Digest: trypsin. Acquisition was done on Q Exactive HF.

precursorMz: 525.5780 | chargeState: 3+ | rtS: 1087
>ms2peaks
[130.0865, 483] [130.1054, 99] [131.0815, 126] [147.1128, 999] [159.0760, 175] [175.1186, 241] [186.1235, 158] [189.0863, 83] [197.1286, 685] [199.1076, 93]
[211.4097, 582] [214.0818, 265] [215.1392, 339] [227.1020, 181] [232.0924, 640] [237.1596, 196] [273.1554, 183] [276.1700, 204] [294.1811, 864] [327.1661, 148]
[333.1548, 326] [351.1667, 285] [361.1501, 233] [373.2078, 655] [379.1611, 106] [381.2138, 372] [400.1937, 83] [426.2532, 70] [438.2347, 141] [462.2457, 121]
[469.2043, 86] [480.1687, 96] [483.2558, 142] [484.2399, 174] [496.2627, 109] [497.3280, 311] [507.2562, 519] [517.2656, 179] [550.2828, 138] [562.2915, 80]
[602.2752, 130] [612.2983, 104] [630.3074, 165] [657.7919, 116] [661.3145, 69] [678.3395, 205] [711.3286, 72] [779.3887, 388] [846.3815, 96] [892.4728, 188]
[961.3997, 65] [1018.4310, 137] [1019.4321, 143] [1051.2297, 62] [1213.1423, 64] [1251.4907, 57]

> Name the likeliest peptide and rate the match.
ELEGKGDSEEQPEK 0.99

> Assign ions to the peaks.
[(147.1128, "y1"), (373.2078, "y3"), (630.3074, "y5"), (846.3815, "y7"), (961.3997, "y8"), (1018.4310, "y9"), (602.2752, "y11 2+"), (130.0865, "y1-NH3"), (483.2558, "y4-H2O"), (484.2399, "y4-NH3"), (612.2983, "y5-H2O"), (657.7919, "y12-H2O 2+"), (711.3286, "b7-H2O"), (215.1392, "a2"), (1019.4321, "y9 13C")]
Apparently also in the isolation window: SALTQSQSTK (2+, m/z 525.78): b2 159.0760, y5 550.2828, y6 678.3395, y7 779.3887, y8 892.4728